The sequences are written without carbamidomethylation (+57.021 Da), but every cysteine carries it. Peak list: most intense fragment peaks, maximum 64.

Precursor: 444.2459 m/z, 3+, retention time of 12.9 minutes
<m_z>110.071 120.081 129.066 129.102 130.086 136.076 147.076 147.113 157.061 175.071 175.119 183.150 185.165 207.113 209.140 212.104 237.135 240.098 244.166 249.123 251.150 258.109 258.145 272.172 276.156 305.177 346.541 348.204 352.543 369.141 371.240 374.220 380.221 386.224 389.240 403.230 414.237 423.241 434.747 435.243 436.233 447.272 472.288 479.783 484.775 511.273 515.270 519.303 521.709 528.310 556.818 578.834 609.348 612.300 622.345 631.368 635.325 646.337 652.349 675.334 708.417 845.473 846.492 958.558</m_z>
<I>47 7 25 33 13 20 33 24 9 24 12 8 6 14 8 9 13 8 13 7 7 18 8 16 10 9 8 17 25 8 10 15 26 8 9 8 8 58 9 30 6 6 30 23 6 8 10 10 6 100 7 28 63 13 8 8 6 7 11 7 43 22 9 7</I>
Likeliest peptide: SSTPLHVHTVPR
Probability: 0.99
Next best: none
Mods: none
Chemical formula: C58H95N19O17
Precursor error: +0.4 ppm
Cleavages seen: 11 of 11
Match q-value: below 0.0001
Protein: Transcription factor ETV6 (Etv6, P97360)
Position in protein: 29-40
Neutral mass: 1329.716 Da
Order not fixed by the main ion series: none
Fragment assignments:
110.071: Imm-H
147.076: a2+
157.061: b2-H2O+
175.071: b2+
175.119: y1+
209.140: HV-CO internal
237.135: HV internal
251.150: LH internal
258.109: b3-H2O+
272.172: y2+
305.177: y5++
348.204: PLH internal
352.543: y9+++
371.240: y3+
386.224: y10+++
414.237: y7-H2O++
423.241: y7++
447.272: PLHV internal
472.288: y4+
479.783: y8++
519.303: y9-H2O++
528.310: y9++
578.834: y10++
609.348: y5+
622.345: y11++
708.417: y6+
845.473: y7+
958.558: y8+

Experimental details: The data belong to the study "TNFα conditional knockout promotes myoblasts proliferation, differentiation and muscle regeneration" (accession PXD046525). Sample from Mus musculus. Protease for the digest: trypsin. Acquisition: HCD on Orbitrap Exploris 480.